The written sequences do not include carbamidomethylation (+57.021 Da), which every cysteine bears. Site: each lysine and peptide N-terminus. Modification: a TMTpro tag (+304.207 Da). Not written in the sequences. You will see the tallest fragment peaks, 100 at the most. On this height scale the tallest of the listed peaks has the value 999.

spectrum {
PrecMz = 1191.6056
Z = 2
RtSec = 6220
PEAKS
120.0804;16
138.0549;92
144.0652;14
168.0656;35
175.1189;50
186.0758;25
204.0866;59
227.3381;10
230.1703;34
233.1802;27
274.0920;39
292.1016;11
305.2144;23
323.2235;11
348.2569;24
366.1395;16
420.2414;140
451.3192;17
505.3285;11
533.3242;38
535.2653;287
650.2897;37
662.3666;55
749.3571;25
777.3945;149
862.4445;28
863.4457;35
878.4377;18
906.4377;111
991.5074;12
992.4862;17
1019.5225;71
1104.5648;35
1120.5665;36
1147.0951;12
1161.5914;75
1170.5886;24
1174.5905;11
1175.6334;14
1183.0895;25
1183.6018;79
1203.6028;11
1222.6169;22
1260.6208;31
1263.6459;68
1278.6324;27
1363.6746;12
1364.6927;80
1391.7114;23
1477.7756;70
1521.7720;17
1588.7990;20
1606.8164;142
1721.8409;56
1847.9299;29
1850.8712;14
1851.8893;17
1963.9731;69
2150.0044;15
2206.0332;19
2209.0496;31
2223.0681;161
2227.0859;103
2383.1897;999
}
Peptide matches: {"DIEDELTTGLELVDSCIR": "99%"}
Modified residues: only the fixed ones; Formula: C94[13C]7H169N23[15N]2O38S; Calculated mass: 2381.1957 Da; Backbone bonds with an ion: 15 of 17; From protein: Catenin delta 2 (Ctnnd2, F1M787); Location: 112-129; Protein's organism: Rattus norvegicus; Measured neutral mass: 2381.197 Da; Residues whose order the peaks leave open: S15-I17
Fragment matches:
535.27: y4
777.39: b4
420.24: b1
906.44: b5
1161.59: y10
1019.52: b6
662.37: b3
175.12: y1
533.32: b2
650.29: y5
1120.57: b7
1104.56: y9
1260.62: b9-H2O
1847.93: b14
862.44: y7
1278.63: b9
1183.09: parent-NH3++
749.36: y6
1391.71: b10
305.21: tag ion
1588.80: y14-NH3
878.44: a5
1363.67: y12
1203.60: b8-H2O
505.33: a2

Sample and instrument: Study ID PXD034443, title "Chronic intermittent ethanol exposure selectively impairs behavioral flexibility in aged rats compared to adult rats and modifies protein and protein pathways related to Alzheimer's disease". Sample origin: Rattus norvegicus. Conditions of this sample: material: hippocampus; time: aged (70 weeks old at start); tmt mix: ethanol gavage and water gavage rats; fraction: 12. Protease: trypsin. Instrument of acquisition: Q Exactive HF.